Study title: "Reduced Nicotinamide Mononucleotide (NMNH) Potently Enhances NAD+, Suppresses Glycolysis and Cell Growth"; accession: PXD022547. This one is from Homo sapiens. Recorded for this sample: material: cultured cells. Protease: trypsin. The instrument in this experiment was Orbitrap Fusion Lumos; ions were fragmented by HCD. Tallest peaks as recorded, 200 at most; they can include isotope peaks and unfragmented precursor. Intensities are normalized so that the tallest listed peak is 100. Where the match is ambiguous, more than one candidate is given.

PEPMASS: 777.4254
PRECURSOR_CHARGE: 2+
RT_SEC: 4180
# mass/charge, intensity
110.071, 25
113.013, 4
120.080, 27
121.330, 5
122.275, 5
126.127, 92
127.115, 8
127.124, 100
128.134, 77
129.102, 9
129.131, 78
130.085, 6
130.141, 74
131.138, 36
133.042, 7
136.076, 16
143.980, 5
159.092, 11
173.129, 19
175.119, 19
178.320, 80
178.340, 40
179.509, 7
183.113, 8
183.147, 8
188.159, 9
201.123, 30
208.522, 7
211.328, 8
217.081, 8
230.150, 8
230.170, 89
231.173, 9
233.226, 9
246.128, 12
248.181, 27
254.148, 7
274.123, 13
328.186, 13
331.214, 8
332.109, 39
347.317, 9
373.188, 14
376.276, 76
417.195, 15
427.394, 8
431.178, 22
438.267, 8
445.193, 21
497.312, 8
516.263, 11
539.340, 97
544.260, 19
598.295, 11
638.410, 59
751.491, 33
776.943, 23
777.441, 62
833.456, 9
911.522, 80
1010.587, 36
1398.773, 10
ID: VTDDLVC(cam)LVYK(tmt) (very high, 99%)
Elemental formula: C67[13C]4H117N14[15N]O21S
Theoretical neutral mass: 1552.8374 Da
Backbone bonds with an ion: 8 of 10
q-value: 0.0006
Protein match: Signal recognition particle 9 kDa protein (SRP9, P49458)
Organism: Homo sapiens
Fragment annotation: 376.276 [y1]; 539.340 [y2]; 638.410 [y3]; 751.491 [y4]; 911.522 [y5]; 1010.587 [y6]; 201.123 [b2]; 431.178 [b4]; 544.260 [b5]; 183.113 [b2-H2O]; 173.129 [a2]; 516.263 [a5]; 217.081 [int. TD]; 246.128 [int. C(cam)L-CO]; 274.123 [int. C(cam)L]; 328.186 [int. DLV]; 332.109 [int. TDD]; 373.188 [int. LVC(cam)]; 445.193 [int. TDDL]; 133.042 [imm(C(cam))]; 136.076 [imm(Y)]; 230.170 [whole tag]; 126.127 [reporter ion]; 127.124 [reporter ion]; 128.134 [reporter ion]; 129.131 [reporter ion]; 130.141 [reporter ion]; 131.138 [reporter ion]; 231.173 [whole tag isotope]